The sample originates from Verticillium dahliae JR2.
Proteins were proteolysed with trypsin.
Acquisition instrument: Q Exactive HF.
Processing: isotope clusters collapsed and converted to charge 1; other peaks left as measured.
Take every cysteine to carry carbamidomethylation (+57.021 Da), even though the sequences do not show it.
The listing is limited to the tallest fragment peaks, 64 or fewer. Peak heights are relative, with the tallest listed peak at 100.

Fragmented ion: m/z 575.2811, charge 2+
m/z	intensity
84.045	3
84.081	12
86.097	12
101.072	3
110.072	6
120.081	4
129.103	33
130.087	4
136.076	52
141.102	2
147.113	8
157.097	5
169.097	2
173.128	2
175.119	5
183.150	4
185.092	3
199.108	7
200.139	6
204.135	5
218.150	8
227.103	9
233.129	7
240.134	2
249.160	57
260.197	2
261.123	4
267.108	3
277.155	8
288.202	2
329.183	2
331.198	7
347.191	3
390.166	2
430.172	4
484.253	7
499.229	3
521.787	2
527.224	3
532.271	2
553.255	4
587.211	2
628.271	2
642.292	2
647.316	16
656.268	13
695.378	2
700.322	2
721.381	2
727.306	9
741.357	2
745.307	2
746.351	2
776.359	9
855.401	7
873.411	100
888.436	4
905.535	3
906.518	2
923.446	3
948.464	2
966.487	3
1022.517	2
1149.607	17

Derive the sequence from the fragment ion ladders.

The precursor sits at m/z 575.2811 with charge 2+, so the neutral mass is 1148.548 Da.

Start at 19.018 (water plus a proton) and follow the y series from the C-terminus:
y1 147.113: +128.095 = K
y2 218.150: +71.037 = A
y3 347.191: +129.041 = E
y4 484.253: +137.062 = H
y5 647.316: +163.063 = Y
y6 776.359: +129.043 = E
y7 873.411: +97.052 = P
The gap from the last y ion to the whole peptide (MH+) is 276.14, which corresponds to possibly L/I + Y

Combined: <276.14>PEYHEAK. These steps give only the mass of each gap.

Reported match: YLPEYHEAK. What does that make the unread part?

276.14 Da is YL, whose residues add up to 276.147.
Total: 1148.550 Da calculated, 1148.548 Da from the precursor.

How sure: 99%
Ion assignments: {"873.41": "y7", "249.16": "a2", "136.08": "imm Y", "129.10": "y1-H2O", "647.32": "y5", "656.27": "int. PEYHE", "84.08": "imm K-NH3", "86.10": "imm L/I", "776.36": "y6", "727.31": "int. PEYHEA", "227.10": "int. PE", "147.11": "y1", "277.16": "b2", "218.15": "y2", "484.25": "y4", "855.40": "y7-H2O", "199.11": "int. PE-CO", "110.07": "imm H", "200.14": "y2-H2O", "130.09": "y1-NH3", "430.17": "int. EYH", "267.11": "int. HE", "84.05": "imm E-H2O", "527.22": "int. PEYH", "347.19": "y3", "390.17": "int. PEY", "329.18": "y3-H2O"}